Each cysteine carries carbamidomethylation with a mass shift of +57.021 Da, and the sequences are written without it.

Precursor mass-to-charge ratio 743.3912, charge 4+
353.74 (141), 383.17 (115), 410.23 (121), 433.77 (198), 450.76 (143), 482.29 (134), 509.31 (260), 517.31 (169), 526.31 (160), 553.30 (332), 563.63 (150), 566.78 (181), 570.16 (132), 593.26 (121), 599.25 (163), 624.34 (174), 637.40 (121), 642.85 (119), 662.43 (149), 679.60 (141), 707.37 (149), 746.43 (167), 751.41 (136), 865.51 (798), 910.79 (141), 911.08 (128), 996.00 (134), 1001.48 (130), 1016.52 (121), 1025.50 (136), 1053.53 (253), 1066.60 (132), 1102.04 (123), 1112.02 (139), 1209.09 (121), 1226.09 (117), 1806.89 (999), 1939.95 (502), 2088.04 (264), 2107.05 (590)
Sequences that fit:
  LKAPLNLDPAMTEYEFANHIQELGKK - 90%
Modifications: none
Calculated monoisotopic mass: 2969.5321 Da
Cleavages seen: 7 of 25
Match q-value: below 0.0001
Protein: Glycine dehydrogenase (decarboxylating) (gcvP, A5FMT0)
Taxon: Flavobacterium johnsoniae
Precursor neutral mass: 2969.536 Da
Residues whose order the peaks leave open: L1-N6, L7-D8, P9-A10, T12-Y14, F16-A17, N18-K26
Peak assignments: y9 = 1066.60, y11++ = 642.85, y12++ = 707.37, y15 = 1806.89, y18++ = 1053.53, b6 = 637.40, b8 = 865.51, b10++ = 517.31, y17-H2O++ = 996.00, y18-H2O = 2088.04, y19-H2O++ = 1102.04, b12-H2O++ = 624.34, b18-NH3++ = 1001.48, int(PLNLD) = 553.30

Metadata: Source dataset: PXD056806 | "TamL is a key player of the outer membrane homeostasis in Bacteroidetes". The sample was taken from Flavobacterium johnsoniae. Recorded for this sample: medium: CYE medium. Proteins were subjected to digestion with trypsin. MS used: timsTOF Pro.